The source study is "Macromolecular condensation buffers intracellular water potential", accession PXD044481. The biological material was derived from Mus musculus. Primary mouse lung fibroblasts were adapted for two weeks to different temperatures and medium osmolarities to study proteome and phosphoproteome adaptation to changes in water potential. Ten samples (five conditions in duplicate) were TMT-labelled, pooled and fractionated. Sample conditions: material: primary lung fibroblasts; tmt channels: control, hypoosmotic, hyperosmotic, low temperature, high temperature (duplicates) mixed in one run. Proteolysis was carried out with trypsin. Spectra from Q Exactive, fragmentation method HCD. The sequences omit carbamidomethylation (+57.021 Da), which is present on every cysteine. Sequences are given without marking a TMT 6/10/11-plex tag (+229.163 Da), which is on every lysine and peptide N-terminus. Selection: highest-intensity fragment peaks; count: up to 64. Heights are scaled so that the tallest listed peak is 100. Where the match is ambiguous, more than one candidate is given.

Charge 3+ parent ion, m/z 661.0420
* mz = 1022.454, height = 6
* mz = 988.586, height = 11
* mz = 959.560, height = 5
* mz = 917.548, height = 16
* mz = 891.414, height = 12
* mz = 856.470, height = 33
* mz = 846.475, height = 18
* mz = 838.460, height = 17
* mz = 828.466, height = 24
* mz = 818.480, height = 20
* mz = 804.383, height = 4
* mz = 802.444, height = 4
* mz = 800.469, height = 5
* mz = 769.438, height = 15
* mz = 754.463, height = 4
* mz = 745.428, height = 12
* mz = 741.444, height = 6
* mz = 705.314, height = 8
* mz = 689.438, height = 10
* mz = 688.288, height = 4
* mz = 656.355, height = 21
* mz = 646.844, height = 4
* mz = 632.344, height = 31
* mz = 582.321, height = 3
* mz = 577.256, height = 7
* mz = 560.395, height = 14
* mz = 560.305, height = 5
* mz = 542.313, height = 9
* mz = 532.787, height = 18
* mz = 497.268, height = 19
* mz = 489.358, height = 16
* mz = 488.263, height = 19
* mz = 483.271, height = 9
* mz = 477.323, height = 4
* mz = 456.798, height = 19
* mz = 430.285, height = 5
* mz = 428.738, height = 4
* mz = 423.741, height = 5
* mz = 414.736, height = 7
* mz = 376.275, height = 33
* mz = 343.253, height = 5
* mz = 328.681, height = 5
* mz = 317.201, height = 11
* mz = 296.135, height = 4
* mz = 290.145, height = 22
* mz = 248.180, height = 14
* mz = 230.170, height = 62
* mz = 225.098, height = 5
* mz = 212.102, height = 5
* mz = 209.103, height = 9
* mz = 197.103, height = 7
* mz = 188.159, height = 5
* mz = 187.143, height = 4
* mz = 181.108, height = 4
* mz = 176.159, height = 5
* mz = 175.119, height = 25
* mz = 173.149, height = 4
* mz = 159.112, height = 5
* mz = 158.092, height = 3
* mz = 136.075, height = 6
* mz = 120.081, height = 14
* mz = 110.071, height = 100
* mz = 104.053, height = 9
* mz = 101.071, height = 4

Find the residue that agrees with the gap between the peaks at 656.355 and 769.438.
The spacing comes out at 113.083. That corresponds to leucine or isoleucine (L/I), residue mass 113.084.

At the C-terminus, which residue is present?
That is lysine (K).

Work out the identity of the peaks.
y1 +K (376.275) | y2 +L (489.358) | y3 +A (560.395) | y4 +E (689.438) | y5 +E (818.480) | y6 +V (917.548) | y7 +A (988.586) | b1 +S (317.201) | b3 +PQ (542.313) | b4 +N (656.355) | b5 +L (769.438) | b6 +S (856.470) | b7++ +H (497.268) | b8++ +A (532.787) | b9++ +V (582.321) | b10++ +E (646.844) | y5-H2O (800.469) | b6-H2O (838.460) | b7-H2O++ (488.263) | a5 (741.444) | internal-HA-CO (181.108) | internal-SH-CO (197.103) | internal-HA (209.103) | internal-SH (225.098) | internal-SHA (296.135) | imm(Q) (101.071) | imm(H) (110.071) | cleaved tag (230.170)

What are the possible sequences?
SPQNLSHAVEEALK - near certain, 99%